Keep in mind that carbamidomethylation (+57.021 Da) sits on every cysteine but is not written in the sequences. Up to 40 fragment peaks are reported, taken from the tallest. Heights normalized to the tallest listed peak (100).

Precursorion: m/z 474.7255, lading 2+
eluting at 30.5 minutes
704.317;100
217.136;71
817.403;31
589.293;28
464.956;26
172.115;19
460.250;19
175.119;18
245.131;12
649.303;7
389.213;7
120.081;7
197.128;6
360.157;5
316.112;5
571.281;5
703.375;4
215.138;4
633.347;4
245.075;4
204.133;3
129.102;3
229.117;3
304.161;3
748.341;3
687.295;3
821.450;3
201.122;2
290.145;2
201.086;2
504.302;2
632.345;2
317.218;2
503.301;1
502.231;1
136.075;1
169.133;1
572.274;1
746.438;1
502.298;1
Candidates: {"MLDEAVDR": 0.99}
PTMs: none
Elemental formula: C38H65N11O15S
Monoisotopic mass: 947.4382 Da
Precursor mass error: -1.9 ppm
Intensity explained: 75%
Cleavages seen: 7 of 7
From protein: 18S rRNA (guanine-N(7))-methyltransferase (BUD23, O43709)
Protein positions: 87-94
Observed mass: 947.436 Da
Order not fixed by the main ion series: none
Matched peaks:
704.317;100 "y6"
217.136;71 "a2"
817.403;31 "y7"
589.293;28 "y5"
464.956;26 "?"
172.115;19 "?"
460.250;19 "y4"
175.119;18 "y1"
245.131;12 "b2"
649.303;7 "?"
389.213;7 "y3"
120.081;7 "?"
197.128;6 "?"
360.157;5 "b3"
316.112;5 "internal DEA"
571.281;5 "y5-18"
703.375;4 "?"
215.138;4 "?"
633.347;4 "?"
245.075;4 "internal DE"
204.133;3 "?"
129.102;3 "?"
229.117;3 "internal LD"
304.161;3 "?"
748.341;3 "?"
687.295;3 "y6-17"
821.450;3 "?"
201.122;2 "internal LD-28"
290.145;2 "y2"
201.086;2 "internal EA"
504.302;2 "?"
632.345;2 "?"
317.218;2 "?"
503.301;1 "?"
502.231;1 "?"
136.075;1 "?"
169.133;1 "?"
572.274;1 "?"
746.438;1 "?"
502.298;1 "?"

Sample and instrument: Organism(s): Homo sapiens. The data were collected using HCD fragmentation.